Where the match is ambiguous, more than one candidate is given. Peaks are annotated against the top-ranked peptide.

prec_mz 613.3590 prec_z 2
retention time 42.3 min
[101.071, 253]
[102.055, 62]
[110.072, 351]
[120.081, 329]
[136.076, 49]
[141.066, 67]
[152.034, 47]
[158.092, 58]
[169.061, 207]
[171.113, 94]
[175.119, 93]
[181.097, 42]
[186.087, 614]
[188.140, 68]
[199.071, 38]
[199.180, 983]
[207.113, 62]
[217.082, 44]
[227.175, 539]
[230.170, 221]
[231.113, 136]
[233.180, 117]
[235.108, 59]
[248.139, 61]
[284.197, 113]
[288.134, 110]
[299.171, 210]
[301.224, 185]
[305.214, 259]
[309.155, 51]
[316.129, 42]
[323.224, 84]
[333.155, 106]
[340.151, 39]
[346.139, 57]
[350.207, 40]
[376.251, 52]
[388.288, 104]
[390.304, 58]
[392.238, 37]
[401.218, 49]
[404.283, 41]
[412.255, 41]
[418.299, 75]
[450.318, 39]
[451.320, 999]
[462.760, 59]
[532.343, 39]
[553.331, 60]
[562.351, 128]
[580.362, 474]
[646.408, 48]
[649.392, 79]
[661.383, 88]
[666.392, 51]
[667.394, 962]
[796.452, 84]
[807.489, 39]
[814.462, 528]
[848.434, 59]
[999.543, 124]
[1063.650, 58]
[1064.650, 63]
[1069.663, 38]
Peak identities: 451.320 y1; 580.362 y2; 667.394 y3; 814.462 y4; 999.543 y6; 227.175 b2; 284.197 b3; 412.255 b4; 562.351 y2-H2O; 796.452 y4-H2O; 462.760 y5-H2O++; 199.180 a2; 158.092 int. GQ-CO; 171.113 int. LG; 186.087 int. GQ; 199.071 int. SE-H2O; 207.113 int. FS-CO; 217.082 int. SE; 235.108 int. FS; 299.171 int. LGQ; 333.155 int. GQF; 101.071 immonium Q; 102.055 immonium E; 120.081 immonium F; 305.214 tag ion
Match: LLGQFSEK[TMTpro] (confidence 0.99)
Modifications: a TMTpro tag on K8
Molecular formula: C50[13C]7H93N11[15N]2O16
Calculated mass: 1224.7039 Da
Bonds covered: 6 of 7
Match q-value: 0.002
Protein match: Biliverdin reductase A (BLVRA, P53004)
Species: Homo sapiens
Residues the ladder does not order: none

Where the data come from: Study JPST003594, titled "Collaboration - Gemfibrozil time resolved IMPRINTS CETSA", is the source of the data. Species of origin: Homo sapiens. The sample: strain: PC3; fraction: 12. Digested with trypsin. Fragmentation: HCD; instrument: Q Exactive.